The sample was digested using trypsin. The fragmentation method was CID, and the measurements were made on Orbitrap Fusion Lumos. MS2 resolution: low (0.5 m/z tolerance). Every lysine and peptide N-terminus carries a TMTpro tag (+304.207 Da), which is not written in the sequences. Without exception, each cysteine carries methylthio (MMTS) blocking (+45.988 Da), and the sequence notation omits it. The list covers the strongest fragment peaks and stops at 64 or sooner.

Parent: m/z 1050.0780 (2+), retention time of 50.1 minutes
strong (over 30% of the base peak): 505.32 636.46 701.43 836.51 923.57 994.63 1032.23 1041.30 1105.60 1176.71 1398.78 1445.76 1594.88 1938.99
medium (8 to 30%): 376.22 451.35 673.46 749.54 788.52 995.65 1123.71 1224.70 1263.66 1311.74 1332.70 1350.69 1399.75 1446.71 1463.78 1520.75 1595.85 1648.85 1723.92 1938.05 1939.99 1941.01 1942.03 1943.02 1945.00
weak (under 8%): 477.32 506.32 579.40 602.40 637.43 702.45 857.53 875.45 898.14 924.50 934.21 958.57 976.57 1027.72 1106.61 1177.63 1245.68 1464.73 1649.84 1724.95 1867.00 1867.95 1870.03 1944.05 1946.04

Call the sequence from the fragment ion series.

The uncharged mass of the precursor at m/z 1050.0780 (2+) is 2098.141 Da.

y series, reading in from the C-terminus, initial value water plus a proton (19.018):
y1 451.35: +432.33 = K(+304.21)
y2 579.40: +128.05 = Q
y3 636.46: +57.06 = G
y4 749.54: +113.08 = L/I
y5 836.51: +86.97 = S
y6 923.57: +87.06 = S
y7 994.63: +71.06 = A
y8 1123.71: +129.08 = E
y9 1224.70: +100.99 = T
y10 1311.74: +87.04 = S
y11 1398.78: +87.04 = S
y13 1594.88: +196.10 = a gap (could be P + V, in either order)
y14 1723.92: +129.04 = E
Step from the final y ion to the whole peptide (MH+): 375.23 = A with the terminal +304.21

b ladder from the N-terminus, baseline proton = 1.007:
b1 376.22: +375.21 = A with the terminal +304.21
b2 505.32: +129.10 = E
b3 602.40: +97.08 = P
b4 701.43: +99.03 = V
b5 788.52: +87.09 = S
b6 875.45: +86.93 = S
b8 1105.60: +230.15 = a gap (could be D + D, or E + T, or M + V, in either order)
b9 1176.71: +71.11 = A
b10 1263.66: +86.95 = S
b11 1350.69: +87.03 = S
b12 1463.78: +113.09 = L/I
b13 1520.75: +56.97 = G
b14 1648.85: +128.10 = Q
Mass difference, last b ion to MH+ minus H2O: 432.29 = K(+304.21)

matched_peptide = AEPVSSTEASSLGQK; calculated_mass = 2098.140 Da. Note that the steps do not separate L from I.

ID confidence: secure
Peak labels: b1 376.22 | y1 451.35 | a2 477.32 | b2 505.32 | b2+i 506.32 | y2 579.40 | b3 602.40 | y3 636.46 | y3+i 637.43 | a4 673.46 | b4 701.43 | b4+i 702.45 | y4 749.54 | b5 788.52 | y5 836.51 | b6-H2O 857.53 | b6 875.45 | y6 923.57 | y6+i 924.50 | b7-H2O 958.57 | y7 994.63 | y7+i 995.65 | precursor-H2O^2 1041.30 | b8 1105.60 | y8 1123.71 | b9 1176.71 | b9+i 1177.63 | y9 1224.70 | b10-H2O 1245.68 | b10 1263.66 | y10 1311.74 | b11-H2O 1332.70 | b11 1350.69 | y11 1398.78 | y11+i 1399.75 | b12-H2O 1445.76 | b12-H2O+i 1446.71 | b12 1463.78 | b12+i 1464.73 | b13 1520.75 | y13 1594.88 | y13+i 1595.85 | b14 1648.85 | b14+i 1649.84 | y14 1723.92 | y14+i 1724.95